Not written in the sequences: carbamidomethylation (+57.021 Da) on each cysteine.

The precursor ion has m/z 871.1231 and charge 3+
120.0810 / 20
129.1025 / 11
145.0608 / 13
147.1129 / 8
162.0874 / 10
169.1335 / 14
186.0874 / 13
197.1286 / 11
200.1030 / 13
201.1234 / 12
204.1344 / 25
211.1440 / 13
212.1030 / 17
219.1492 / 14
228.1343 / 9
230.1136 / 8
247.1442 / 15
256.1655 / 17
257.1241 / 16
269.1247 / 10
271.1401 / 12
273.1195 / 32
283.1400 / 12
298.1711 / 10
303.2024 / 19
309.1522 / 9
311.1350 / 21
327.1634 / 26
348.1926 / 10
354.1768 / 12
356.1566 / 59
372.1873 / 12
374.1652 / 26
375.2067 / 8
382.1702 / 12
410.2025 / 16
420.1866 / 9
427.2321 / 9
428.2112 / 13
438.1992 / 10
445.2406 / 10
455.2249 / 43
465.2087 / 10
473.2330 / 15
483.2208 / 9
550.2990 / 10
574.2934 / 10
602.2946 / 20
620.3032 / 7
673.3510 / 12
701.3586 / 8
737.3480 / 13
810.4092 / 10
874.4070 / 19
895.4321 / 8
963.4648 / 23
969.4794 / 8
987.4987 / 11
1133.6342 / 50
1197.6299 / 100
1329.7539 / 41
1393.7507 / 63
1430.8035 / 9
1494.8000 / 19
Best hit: SGQTVFVQGAAATPVPLLHAM(+15.99)TDVGK
Estimated confidence: secure, 99%
Mods: oxidation on M21; Calculated mass: 2610.3476 Da; Share of listed intensity explained: 75%; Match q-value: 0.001; Protein match: 4-hydroxybutyrate coenzyme A transferase (LOC118270393, A0A9R0EYQ1); Location: 61-86; Taxon: Spodoptera frugiperda; Neutral mass: 2610.347 Da; Order not fixed by the main ion series: S1-G2, V7-A12, P14-V15, P16-L17, A20-D23
Peaks accounted for: immonium F (120.0810), y1-H2O (129.1025), b2 (145.0608), y1 (147.1129), internal PV-CO (169.1335), internal GQ (186.0874), internal PV (197.1286), internal GAA (200.1030), internal TV (201.1234), y2 (204.1344), internal PL (211.1440), internal QT-H2O (212.1030), internal VF-CO (219.1492), internal VQ (228.1343), internal QT (230.1136), internal VF (247.1442), internal QGA (257.1241), internal GAAA (271.1401), b3 (273.1195), y3 (303.2024), internal TVF (348.1926), b4-H2O (356.1566), b4 (374.1652), a5 (445.2406), b5-H2O (455.2249), b5 (473.2330), b6-H2O (602.2946), b6 (620.3032), y7-CH4SO (673.3510), b7-H2O (701.3586), y7 (737.3480), y8-CH4SO (810.4092), y8 (874.4070), y9-H2O (969.4794), y9 (987.4987), y11-CH4SO (1133.6342), y11 (1197.6299), y13-CH4SO (1329.7539), y13 (1393.7507), y14-CH4SO (1430.8035), y14 (1494.8000)

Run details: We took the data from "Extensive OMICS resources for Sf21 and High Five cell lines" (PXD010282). Organisms in this study: Spodoptera frugiperda and Trichoplusia ni. Experimental condition: strain: Sf21; material: cells; extract: tryptic peptides, high pH reversed-phase prefractionated; method: MaxQuant Andromeda peak list, HCD FTMS. Proteolytic enzyme: trypsin. Where isotope peaks gave a fragment's charge, it was converted to its singly charged m/z.